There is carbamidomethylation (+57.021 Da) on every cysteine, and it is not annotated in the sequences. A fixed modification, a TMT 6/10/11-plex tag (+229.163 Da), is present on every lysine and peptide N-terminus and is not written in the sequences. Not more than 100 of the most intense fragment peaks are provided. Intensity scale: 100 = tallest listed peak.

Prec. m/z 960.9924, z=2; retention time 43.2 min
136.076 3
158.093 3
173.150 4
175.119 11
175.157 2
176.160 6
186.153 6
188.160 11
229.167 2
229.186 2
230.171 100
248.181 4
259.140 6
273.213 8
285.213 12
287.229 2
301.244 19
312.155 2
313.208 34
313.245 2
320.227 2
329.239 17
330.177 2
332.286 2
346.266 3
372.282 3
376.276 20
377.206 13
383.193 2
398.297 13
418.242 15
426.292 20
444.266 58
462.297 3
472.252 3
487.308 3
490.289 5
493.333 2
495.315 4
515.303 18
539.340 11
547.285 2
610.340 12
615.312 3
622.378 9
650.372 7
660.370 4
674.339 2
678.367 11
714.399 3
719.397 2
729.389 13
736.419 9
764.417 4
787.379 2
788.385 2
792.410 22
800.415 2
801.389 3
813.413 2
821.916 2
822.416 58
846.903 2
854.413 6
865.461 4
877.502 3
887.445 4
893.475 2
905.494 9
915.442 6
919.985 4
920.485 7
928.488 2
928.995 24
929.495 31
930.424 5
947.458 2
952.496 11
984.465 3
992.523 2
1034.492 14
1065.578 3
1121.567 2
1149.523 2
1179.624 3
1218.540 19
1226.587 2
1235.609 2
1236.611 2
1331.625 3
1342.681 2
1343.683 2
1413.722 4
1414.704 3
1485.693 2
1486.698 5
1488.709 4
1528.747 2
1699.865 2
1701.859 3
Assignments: 136.076 (imm(Y)), 230.171 (cleaved tag), 301.244 (a1), 329.239 (b1), 376.276 (y1), 444.266 (b2), 487.308 (a3), 515.303 (b3), 539.340 (y2), 622.378 (y3-CH4SO), 650.372 (a4), 678.367 (b4), 736.419 (y4-CH4SO), 764.417 (a5), 792.410 (b5), 800.415 (y4), 865.461 (y5-CH4SO), 877.502 (a6), 905.494 (b6), 928.995 (precursor-CH4SO++), 929.495 (precursor-CH4SO++ 13C), 952.496 (y6-CH4SO), 992.523 (b7), 1065.578 (y7-CH4SO), 1121.567 (b8), 1179.624 (y8-CH4SO), 1226.587 (y8-NH3), 1235.609 (b9), 1236.611 (b9 13C), 1342.681 (y9-CH4SO), 1343.683 (y9-CH4SO 13C), 1413.722 (y10-CH4SO), 1528.747 (y11-CH4SO)
Ranking:
1. VN(+0.98)AYNISENM(+15.99)YK 99%
Modifications: deamidation on N2 and oxidation on M10; Molecular formula: C79[13C]8H135N17[15N]2O27S; Calculated monoisotopic mass: 1919.9705 Da; Mass error: -0.1 ppm; Share of listed intensity explained: 50%; Bonds covered: 11 of 11; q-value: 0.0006; Protein's organism: Mus musculus; Precursor neutral mass: 1919.970 Da

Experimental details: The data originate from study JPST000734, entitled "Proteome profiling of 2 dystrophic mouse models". The sample derives from Mus musculus. Enzyme: trypsin. The instrument was Q Exactive, and the fragmentation method was HCD.